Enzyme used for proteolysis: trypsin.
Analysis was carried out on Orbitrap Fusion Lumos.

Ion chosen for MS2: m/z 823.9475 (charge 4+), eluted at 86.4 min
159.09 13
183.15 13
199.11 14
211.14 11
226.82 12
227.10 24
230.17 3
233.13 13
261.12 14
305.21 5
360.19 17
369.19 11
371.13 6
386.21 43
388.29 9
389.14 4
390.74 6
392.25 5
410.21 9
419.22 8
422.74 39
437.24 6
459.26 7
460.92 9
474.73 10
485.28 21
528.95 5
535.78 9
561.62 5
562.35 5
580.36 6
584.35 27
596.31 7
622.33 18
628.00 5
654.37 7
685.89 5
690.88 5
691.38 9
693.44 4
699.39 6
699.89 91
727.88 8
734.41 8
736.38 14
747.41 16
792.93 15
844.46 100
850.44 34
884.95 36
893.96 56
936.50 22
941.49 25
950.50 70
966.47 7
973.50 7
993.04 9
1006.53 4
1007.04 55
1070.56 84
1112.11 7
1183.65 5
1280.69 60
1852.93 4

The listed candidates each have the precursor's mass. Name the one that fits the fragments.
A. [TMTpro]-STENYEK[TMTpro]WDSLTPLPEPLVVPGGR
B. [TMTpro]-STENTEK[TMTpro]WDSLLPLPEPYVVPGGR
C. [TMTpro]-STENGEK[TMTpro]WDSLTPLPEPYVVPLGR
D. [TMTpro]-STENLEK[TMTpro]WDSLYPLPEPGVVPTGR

(B)
Compare the matched b and y ions: 6 for A, 22 for B, 3 for C and 4 for D.

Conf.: very strong
Interpreted peaks: 159.09 (imm(W)), 183.15 (internal LP-CO), 199.11 (internal PE-CO), 211.14 (internal LP), 227.10 (internal PE), 233.13 (internal PY-CO), 261.12 (internal PY), 305.21 (intact tag), 360.19 (internal PYV), 369.19 (y4-NH3), 371.13 (internal WDS-H2O), 386.21 (y4), 389.14 (internal WDS), 392.25 (b1), 422.74 (y8²⁺), 437.24 (internal PLPE), 459.26 (internal PYVV), 485.28 (y5), 535.78 (y10²⁺), 562.35 (internal EK[TMTpro]), 584.35 (y6), 622.33 (b3), 690.88 (b7-H2O²⁺), 691.38 (b7-NH3²⁺), 699.89 (b7²⁺), 734.41 (internal K[TMTpro]WD), 736.38 (b4), 747.41 (y7), 792.93 (b8²⁺), 844.46 (y8), 850.44 (b9²⁺), 884.95 (b10-H2O²⁺), 893.96 (b10²⁺), 941.49 (b11-H2O²⁺), 950.50 (b11²⁺), 966.47 (b6), 973.50 (y9), 1007.04 (b12²⁺), 1070.56 (y10), 1112.11 (b14²⁺), 1183.65 (y11), 1280.69 (y12)